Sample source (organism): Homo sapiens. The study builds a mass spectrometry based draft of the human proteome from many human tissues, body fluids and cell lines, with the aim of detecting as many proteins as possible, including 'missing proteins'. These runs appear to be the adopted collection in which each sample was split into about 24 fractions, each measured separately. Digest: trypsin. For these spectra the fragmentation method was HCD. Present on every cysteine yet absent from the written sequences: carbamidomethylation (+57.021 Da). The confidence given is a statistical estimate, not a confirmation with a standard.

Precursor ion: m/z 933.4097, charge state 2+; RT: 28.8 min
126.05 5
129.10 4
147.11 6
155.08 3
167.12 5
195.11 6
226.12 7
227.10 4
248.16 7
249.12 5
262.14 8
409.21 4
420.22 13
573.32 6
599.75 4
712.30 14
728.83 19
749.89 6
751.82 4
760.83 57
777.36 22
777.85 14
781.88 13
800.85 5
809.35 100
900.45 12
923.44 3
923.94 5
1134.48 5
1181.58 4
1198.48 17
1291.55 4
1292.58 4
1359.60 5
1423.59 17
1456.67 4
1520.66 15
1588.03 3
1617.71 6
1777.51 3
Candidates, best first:
  FTPPPQPQQCM(ox)EFDK, confident
Formula: C82H120N20O26S2
Theoretical neutral mass: 1864.8124 Da
Mass error: -4.0 ppm
Protein: Inactive tyrosine-protein kinase 7 (PTK7, Q13308)
Position in protein: 504-518
Species: Homo sapiens
Order not shown by the fragments: F1-T2, P5-Q6, P7-E12
Explained peaks:
126.05 5 ?
129.10 4 y1-H2O
147.11 6 y1
155.08 3 ?
167.12 5 int PP-CO
195.11 6 int PP
226.12 7 int PQ
227.10 4 ?
248.16 7 ?
249.12 5 b2
262.14 8 y2
409.21 4 y3
420.22 13 int PPPQ
573.32 6 ?
599.75 4 y9 2+
712.30 14 y11 2+
728.83 19 y12-CH4SO 2+
749.89 6 ?
751.82 4 y12-H2O 2+
760.83 57 y12 2+
777.36 22 y13-CH4SO 2+
777.85 14 ?
781.88 13 ?
800.85 5 y13-NH3 2+
809.35 100 y13 2+
900.45 12 ?
923.44 3 ?
923.94 5 ?
1134.48 5 y9-CH4SO
1181.58 4 ?
1198.48 17 y9
1291.55 4 ?
1292.58 4 ?
1359.60 5 y11-CH4SO
1423.59 17 y11
1456.67 4 ?
1520.66 15 y12
1588.03 3 ?
1617.71 6 y13
1777.51 3 ?